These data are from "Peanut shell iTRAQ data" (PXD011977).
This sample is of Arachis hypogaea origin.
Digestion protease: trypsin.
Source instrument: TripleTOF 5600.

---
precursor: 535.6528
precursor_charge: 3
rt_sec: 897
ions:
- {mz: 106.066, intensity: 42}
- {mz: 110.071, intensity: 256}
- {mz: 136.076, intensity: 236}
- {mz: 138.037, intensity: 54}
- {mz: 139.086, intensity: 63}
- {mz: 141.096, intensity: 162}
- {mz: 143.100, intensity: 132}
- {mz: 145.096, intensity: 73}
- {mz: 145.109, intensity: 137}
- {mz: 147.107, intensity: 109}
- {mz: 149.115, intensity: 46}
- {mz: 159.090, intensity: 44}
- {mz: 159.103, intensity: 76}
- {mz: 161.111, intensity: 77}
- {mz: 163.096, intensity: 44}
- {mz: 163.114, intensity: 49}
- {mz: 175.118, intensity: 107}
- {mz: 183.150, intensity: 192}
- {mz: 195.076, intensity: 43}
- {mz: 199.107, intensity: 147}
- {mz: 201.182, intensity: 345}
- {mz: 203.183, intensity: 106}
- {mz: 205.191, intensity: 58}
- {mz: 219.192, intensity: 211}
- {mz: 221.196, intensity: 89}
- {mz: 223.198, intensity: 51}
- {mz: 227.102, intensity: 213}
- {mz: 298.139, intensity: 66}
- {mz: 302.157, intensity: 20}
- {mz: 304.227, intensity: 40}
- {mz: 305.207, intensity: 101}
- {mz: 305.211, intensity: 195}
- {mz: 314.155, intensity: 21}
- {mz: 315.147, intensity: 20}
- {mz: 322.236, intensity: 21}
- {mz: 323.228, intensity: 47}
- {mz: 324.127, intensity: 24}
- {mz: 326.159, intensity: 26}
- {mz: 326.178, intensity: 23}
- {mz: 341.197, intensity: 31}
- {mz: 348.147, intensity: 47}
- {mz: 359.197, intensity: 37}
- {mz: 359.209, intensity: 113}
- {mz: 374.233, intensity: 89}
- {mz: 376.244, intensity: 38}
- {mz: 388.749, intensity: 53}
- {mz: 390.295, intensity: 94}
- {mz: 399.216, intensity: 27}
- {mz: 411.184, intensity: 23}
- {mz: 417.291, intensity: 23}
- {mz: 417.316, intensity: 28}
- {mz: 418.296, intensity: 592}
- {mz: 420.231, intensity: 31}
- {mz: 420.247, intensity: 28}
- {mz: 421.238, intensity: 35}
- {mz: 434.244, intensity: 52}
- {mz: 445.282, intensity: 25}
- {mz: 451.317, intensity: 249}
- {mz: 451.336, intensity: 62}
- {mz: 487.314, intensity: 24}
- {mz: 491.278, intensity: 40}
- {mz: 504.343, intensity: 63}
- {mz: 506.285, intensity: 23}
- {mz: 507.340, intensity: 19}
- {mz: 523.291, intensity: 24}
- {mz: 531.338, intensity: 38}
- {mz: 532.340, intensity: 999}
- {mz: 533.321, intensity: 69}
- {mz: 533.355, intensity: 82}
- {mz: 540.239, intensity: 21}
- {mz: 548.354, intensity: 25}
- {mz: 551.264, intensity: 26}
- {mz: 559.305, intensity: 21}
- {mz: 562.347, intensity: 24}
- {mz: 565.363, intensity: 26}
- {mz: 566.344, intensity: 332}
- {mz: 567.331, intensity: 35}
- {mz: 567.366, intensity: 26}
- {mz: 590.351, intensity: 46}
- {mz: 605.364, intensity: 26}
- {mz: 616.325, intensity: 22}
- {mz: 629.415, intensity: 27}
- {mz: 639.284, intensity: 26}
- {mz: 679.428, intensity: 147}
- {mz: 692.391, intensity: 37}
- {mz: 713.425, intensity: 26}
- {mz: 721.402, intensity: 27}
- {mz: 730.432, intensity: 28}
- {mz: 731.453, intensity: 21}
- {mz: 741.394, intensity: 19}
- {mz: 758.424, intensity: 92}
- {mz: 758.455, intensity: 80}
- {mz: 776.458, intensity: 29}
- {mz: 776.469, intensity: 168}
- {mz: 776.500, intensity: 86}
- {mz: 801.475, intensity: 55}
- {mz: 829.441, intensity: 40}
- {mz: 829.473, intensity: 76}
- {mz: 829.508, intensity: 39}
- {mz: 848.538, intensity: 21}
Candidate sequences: {"(itraq8)-INPEAPLDK(itraq8)": "65%", "(itraq8)-LNPEAPLDK(itraq8)": "35%"}
Observed mass: 1603.937 Da
What each peak is under the best match:
| m/z | ion |
|---|---|
| 451.32 | y1 +K(itraq8) |
| 566.34 | y2 +D |
| 679.43 | y3 +L |
| 388.75 | y4^2+ +P |
| 418.30 | b1 +(itraq8)-I |
| 532.34 | b2 +N |
| 758.42 | b4 +PE |
| 829.47 | b5 +A |
| 829.51 | y5-H2O |
| 390.30 | a1 |
| 504.34 | a2 |
| 801.48 | a5 |
| 298.14 | internal-PEA |
| 305.21 | whole tag |